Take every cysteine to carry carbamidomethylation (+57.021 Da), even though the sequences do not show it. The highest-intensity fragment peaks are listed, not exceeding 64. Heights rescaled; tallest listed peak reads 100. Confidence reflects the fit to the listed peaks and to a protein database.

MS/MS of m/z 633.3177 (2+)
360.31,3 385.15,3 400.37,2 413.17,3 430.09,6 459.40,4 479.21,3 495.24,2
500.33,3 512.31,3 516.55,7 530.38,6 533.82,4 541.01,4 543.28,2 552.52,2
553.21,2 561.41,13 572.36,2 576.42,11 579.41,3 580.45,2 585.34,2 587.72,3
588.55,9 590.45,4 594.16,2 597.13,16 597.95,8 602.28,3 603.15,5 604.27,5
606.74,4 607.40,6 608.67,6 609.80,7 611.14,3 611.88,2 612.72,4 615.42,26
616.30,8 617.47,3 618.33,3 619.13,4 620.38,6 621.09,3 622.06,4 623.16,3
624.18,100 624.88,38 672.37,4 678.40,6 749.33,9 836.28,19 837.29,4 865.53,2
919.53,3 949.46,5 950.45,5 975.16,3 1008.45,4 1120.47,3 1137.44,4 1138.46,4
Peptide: QGMISAAQYYK[Label:13C(6)]
P(correct): 99%
Modified residues: a heavy SILAC label on K11 | Elemental formula: C50[13C]6H86N14O17S | Error: -0.7 ppm | Intensity explained: 38% | Bond coverage: 6 of 10 | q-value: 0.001 | Protein match: E3 ubiquitin-protein ligase ZNF598 (Znf598, Q80YR4) | Protein positions: 791-801 | Species: Mus musculus | Neutral mass: 1264.621 Da | Order not fixed by the main ion series: Q1-M3, Y9-K11
Annotated peaks:
y3: 479.21
y4: 607.40
y5: 678.40
y6: 749.33
y7: 836.28
y8: 949.46
b4: 430.09
b6: 588.55
b4-NH3: 413.17
precursor-H2O++: 624.18
y7 isotope: 837.29

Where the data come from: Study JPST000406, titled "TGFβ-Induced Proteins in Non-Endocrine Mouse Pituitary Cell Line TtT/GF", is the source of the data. The sample was obtained from Mus musculus. Conditions of this sample: strain: TtT/GF; material: cultured cells; silac mix: vehicle (light) and TGFβ (heavy); fraction: fraction 20. Proteins were cut into peptides with trypsin. These spectra were measured on LTQ Orbitrap. Low-resolution MS/MS; allow 0.5 m/z on fragment masses.